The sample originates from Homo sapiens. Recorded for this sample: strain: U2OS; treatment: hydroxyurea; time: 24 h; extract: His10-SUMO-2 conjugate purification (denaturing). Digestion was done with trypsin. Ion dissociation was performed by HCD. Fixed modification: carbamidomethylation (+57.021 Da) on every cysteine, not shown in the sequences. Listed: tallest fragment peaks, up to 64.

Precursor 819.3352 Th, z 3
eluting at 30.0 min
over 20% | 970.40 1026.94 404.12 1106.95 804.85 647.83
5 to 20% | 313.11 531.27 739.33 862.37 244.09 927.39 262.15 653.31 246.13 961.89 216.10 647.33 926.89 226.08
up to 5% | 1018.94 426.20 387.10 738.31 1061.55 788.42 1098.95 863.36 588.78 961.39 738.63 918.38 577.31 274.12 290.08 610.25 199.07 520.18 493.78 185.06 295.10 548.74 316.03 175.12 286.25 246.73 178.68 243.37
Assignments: 970.40 y_16^2+, 1026.94 y_17^2+, 404.12 b_3, 1106.95 y_18^2+, 804.85 y_13^2+, 531.27 y_8^2+, 739.33 y_12^2+, 862.37 y_14^2+, 244.09 b_2, 927.39 y_15^2+ M+1, 262.15 y_2, 653.31 y_10^2+, 246.13 internal CI-28, 961.89 y_16-17^2+, 216.10 a_2, 926.89 y_15^2+, 226.08 b_2-18, 387.10 b_3-17, 738.31 y_18^3+, 1061.55 y_8, 588.78 y_9^2+, 961.39 y_16-18^2+, 918.38 y_15-17^2+, 274.12 internal CI, 290.08 internal EC, 175.12 y_1
Match: NECISEDMGDEDKEERQESR
Confidence in the match: confident, 99%
Other candidates: none in contention
Modified residues: only the fixed ones
Calculated monoisotopic mass: 2454.9864 Da
Share of listed intensity explained: 78%
Bond coverage: 12 of 19
From protein: BRCA1-A complex subunit RAP80 (UIMC1, Q96RL1)
Residues: 346-365
Species: Homo sapiens
Neutral mass: 2454.984 Da